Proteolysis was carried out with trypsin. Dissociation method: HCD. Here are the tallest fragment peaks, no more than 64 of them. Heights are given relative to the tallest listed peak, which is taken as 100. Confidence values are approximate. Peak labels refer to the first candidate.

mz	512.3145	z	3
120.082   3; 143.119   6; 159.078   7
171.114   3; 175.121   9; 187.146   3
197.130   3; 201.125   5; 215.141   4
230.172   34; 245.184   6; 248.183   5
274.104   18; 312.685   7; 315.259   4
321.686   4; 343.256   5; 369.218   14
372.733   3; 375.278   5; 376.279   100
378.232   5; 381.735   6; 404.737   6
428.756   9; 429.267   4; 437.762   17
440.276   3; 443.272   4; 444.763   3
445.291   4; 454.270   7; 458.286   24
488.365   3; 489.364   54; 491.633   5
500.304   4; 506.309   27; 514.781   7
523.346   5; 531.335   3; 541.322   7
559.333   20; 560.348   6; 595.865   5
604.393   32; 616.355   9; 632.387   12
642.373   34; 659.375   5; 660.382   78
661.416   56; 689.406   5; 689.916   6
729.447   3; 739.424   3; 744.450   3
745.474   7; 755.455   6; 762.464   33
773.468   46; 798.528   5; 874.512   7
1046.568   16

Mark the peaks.
376.279 y1 +K[+229.1629] | 489.364 y2 +L | 245.184 y2^2+ | 604.393 y3 +D | 661.416 y4 +G | 762.464 y5 +T | 381.735 y5^2+ | 343.256 b1 +[+229.1629]-L | 458.286 b2 +D | 559.333 b3 +T | 660.382 b4 +T | 773.468 b5 +L | 874.512 b6 +T | 1046.568 b8 +GD | 744.450 y5-H2O | 372.733 y5-H2O^2+ | 440.276 b2-H2O | 541.322 b3-H2O | 642.373 b4-H2O | 755.455 b5-H2O | 315.259 a1 | 531.335 a3 | 632.387 a4 | 745.474 a5 | 506.309 precursor-H2O^3+ | 159.078 TG internal | 187.146 TL-CO internal | 197.130 TL-H2O internal | 215.141 TL internal | 274.104 TGD internal | 230.172 tag ion

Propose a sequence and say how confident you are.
{"[+229.1629]-LDTTLTGDLK[+229.1629]": "99%"}

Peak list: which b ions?
b1, b2, b3, b4, b5, b6 and b8.

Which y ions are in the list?
y1, y2, y3, y4 and y5.

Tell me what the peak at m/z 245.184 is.
m/z 245.184 is labelled y2^2+, which refers to the last 2 residues (LK), charge 2+.